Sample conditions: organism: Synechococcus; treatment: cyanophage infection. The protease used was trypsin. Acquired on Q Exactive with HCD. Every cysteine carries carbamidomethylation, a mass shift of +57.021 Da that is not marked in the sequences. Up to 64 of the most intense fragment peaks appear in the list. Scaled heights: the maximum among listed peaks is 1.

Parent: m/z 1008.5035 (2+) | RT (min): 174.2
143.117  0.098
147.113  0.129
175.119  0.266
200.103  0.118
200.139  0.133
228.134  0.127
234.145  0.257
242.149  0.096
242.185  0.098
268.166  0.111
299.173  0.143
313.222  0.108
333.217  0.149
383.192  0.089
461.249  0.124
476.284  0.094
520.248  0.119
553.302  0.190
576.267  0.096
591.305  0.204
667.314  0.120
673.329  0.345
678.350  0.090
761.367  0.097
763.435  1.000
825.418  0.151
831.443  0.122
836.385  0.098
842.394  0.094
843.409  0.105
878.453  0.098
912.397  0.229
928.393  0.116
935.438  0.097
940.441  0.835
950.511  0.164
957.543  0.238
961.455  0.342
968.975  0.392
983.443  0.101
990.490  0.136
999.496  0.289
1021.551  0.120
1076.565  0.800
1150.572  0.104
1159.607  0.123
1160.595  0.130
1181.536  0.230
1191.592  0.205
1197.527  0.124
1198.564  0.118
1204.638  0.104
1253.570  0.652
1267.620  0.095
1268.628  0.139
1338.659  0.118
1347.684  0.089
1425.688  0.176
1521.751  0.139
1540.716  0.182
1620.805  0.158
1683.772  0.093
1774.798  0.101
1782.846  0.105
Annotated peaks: 147.113 [y1 +K] | 234.145 [y2 +S] | 333.217 [y3 +V] | 553.302 [y5 +GY] | 763.435 [y7 +PL] | 878.453 [y8 +D] | 1076.565 [y10 +PT] | 1191.592 [y11 +D] | 1338.659 [y12 +F] | 1425.688 [y13 +S] | 1540.716 [y14 +D] | 1774.798 [y16 +AY] | 242.185 [b2 +KL] | 313.222 [b3 +A] | 476.284 [b4 +Y] | 591.305 [b5 +D] | 678.350 [b6 +S] | 825.418 [b7 +F] | 940.441 [b8 +D] | 1253.570 [b11 +PTD] | 1683.772 [b15] | 842.394 [b15 2+] | 1782.846 [b16 +V] | 935.438 [b17 2+ +S] | 667.314 [b12-NH3 2+] | 999.496 [prec-H2O 2+] | 268.166 [internal PLG] | 383.192 [internal DPLG]
ID: KLAYDSFDPTDPLGYVSK (prob. 0.99)
Formula: C93H138N20O30; Error: +1.8 ppm; Share of listed intensity explained: 55%; Bonds covered: 13 of 17; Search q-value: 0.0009